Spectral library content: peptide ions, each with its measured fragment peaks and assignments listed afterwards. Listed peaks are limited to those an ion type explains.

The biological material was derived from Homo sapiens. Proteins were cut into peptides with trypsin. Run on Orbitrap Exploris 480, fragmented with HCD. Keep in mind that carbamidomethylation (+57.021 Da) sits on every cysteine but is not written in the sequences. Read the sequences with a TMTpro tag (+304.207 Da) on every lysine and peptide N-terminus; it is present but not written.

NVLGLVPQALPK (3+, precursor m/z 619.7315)
548.373:999 y2;
688.431:655 b4;
297.156:517 PQA internal;
801.515:511 b5;
226.119:481 PQ internal;
900.584:251 b6;
451.320:245 y1;
518.326:242 b2;
631.410:162 b3;
419.257:161 b1;
773.520:141 a5;
305.214:115 whole tag;
274.690:91 y2^2+;
198.124:90 PQ-CO internal;
732.494:73 y4;
661.456:73 y3;
410.240:67 PQAL internal;
490.331:66 a2;
872.588:46 a6;
200.103:35 QA internal;
957.603:32 y6;
143.118:24 LG-CO internal;
171.113:19 LG internal;
843.527:17 y5-NH3;
603.416:17 a3;
313.187:16 QAL internal;
470.793:14 y6-NH3^2+;
479.305:13 y6^2+;
197.128:12 VP internal
Assignment confidence: very high

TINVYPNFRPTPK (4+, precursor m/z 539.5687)
136.076:999 imm. Y;
633.389:735 b3;
630.873:442 y8^2+;
406.262:273 b1;
732.457:241 b4;
519.346:233 b2;
548.373:110 y2;
704.462:90 a4;
582.347:89 y7^2+;
605.395:79 a3;
451.320:78 y1;
212.103:70 PN internal;
515.273:68 PNFR internal;
746.474:65 y4;
305.214:61 whole tag;
712.404:49 y9^2+;
525.325:35 y6^2+;
491.351:27 a2;
120.081:26 imm. F;
501.336:26 b2-H2O;
112.087:22 imm. R-NH3;
895.513:22 b5;
378.267:20 a1;
274.690:20 y2^2+;
622.861:19 y8-NH3^2+ M+1;
359.171:15 PNF internal;
228.134:15 IN internal;
420.917:14 y8^3+;
649.419:13 y3;
184.108:13 PN-CO internal;
622.360:13 y8-NH3^2+
Assignment confidence: very high

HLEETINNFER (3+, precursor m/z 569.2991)
442.273:999 b1;
221.640:359 b1^2+;
679.315:315 y5;
414.278:277 a1;
175.119:264 y1;
342.703:258 b3^2+;
110.071:174 imm. H;
407.224:142 b4^2+;
278.182:142 b2^2+;
792.399:142 y6;
893.446:138 y7;
1022.489:131 y8;
305.214:128 whole tag;
555.357:114 b2;
448.743:109 b5-H2O^2+;
565.273:99 y4;
662.288:97 y5-NH3;
120.081:82 imm. F;
1151.531:79 y9;
187.144:70 TI-CO internal;
684.400:69 b3;
229.093:66 NN internal;
215.139:58 TI internal;
243.134:55 LE internal;
451.230:54 y3;
158.092:53 y1-NH3;
548.246:48 y4-NH3;
813.442:45 b4;
457.748:44 b5^2+;
1004.477:39 y8-H2O;
527.362:33 a2;
213.087:33 ET-H2O internal;
304.161:32 y2;
342.129:32 EET-H2O internal;
112.087:32 imm. R-NH3;
1264.615:31 y10;
434.203:31 y3-NH3;
231.097:30 ET internal;
287.135:29 y2-NH3;
241.082:29 EE-H2O internal;
376.161:26 NNF internal;
259.092:25 EE internal;
1134.519:22 y9-H2O M+1;
360.140:21 EET internal;
1133.523:21 y9-H2O;
228.134:20 IN internal;
896.478:19 b5-H2O;
914.487:18 b5;
277.118:17 FE internal;
234.123:17 NF-CO internal;
775.374:17 y6-NH3;
876.420:15 y7-NH3;
342.177:15 INN internal;
398.219:14 b4-H2O^2+;
262.119:14 NF internal;
391.161:13 NFE internal;
656.406:13 a3;
785.446:13 a4;
249.123:13 FE-CO internal;
286.151:12 y2-H2O;
372.176:12 LEE internal
Assignment confidence: very high